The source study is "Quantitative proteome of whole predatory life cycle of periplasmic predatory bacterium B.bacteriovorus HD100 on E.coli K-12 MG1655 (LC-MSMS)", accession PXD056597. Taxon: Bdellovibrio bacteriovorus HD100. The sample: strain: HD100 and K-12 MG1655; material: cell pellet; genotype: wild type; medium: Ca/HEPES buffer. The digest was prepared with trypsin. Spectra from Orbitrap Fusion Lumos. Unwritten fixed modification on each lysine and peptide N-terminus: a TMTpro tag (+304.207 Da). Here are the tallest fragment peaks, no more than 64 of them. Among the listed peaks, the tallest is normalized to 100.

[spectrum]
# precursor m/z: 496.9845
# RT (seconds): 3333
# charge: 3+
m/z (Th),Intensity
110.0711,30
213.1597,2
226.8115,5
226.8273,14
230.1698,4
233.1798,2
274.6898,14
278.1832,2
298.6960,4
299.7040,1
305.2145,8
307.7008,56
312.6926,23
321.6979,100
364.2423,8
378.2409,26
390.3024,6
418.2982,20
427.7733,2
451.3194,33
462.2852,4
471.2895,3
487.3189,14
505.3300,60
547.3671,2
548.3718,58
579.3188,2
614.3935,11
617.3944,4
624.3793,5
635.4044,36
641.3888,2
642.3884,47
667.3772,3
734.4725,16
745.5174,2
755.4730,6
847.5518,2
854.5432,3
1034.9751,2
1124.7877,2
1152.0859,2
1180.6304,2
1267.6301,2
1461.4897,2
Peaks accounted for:
* 110.0711 = immonium H
* 213.1597 = internal LV
* 274.6898 = y2²⁺
* 305.2145 = tag ion
* 312.6926 = b3-H2O²⁺
* 321.6979 = b3²⁺
* 378.2409 = b4²⁺
* 390.3024 = a1
* 418.2982 = b1
* 427.7733 = b5²⁺
* 451.3194 = y1
* 462.2852 = b6-H2O²⁺
* 471.2895 = b6²⁺
* 487.3189 = b2-H2O
* 505.3300 = b2
* 548.3718 = y2
* 614.3935 = a3
* 617.3944 = y3-H2O
* 624.3793 = b3-H2O
* 635.4044 = y3
* 642.3884 = b3
* 734.4725 = y4
* 755.4730 = b4
* 847.5518 = y5
* 854.5432 = b5
Interpretation: ISHLVSPK (prob. 99%)
Elemental formula: C56[13C]14H119N13[15N]4O17
Mass error: -0.3 ppm
Share of listed intensity explained: 82%
Bonds covered: 7 of 7
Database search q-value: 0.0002
Protein's organism: Bdellovibrio bacteriovorus
Stretches of unproven order: none